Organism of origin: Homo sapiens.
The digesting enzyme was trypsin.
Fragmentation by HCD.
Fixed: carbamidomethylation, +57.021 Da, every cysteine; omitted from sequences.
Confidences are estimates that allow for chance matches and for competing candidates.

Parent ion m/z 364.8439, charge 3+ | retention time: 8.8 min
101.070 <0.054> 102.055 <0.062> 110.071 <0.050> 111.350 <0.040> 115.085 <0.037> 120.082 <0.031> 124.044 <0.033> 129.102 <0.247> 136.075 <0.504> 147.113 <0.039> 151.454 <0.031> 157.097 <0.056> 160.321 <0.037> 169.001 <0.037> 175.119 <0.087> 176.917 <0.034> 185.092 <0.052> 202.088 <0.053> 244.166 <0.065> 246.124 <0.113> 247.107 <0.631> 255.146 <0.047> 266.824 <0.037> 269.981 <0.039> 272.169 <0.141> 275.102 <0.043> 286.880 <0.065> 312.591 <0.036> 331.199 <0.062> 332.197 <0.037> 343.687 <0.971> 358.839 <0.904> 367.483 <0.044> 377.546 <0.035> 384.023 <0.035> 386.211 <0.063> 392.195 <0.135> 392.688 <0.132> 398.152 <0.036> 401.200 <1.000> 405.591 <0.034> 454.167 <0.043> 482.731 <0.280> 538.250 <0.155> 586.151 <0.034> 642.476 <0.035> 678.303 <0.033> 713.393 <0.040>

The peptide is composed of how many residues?
Residues: 9.

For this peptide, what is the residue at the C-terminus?
Arginine, R.

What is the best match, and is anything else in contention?
QYDGSRNPR
Confidence: 99%

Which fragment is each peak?
401.200 y7(2+), 343.687 y6(2+), 358.839 p-H2O(3+), 136.075 immonium Y, 482.731 y8(2+), 272.169 y2, 392.195 y7-H2O(2+), 392.688 y7-NH3(2+), 175.119 y1, 386.211 y3, 101.070 a1, 255.146 y2-NH3, 275.102 b2-NH3

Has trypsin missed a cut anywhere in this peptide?
Missed cleavage count: 1; located after R6.

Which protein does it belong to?
Membrane-associated progesterone receptor component 2 (PGRMC2, O15173), residues 110 to 118.

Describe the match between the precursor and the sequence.
That is an error of -0.9 ppm, since the calculated m/z is 364.8442.

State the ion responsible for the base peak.
The annotation at m/z 401.200 is y7(2+), which stands for the last 7 residues (DGSRNPR), charge 2+.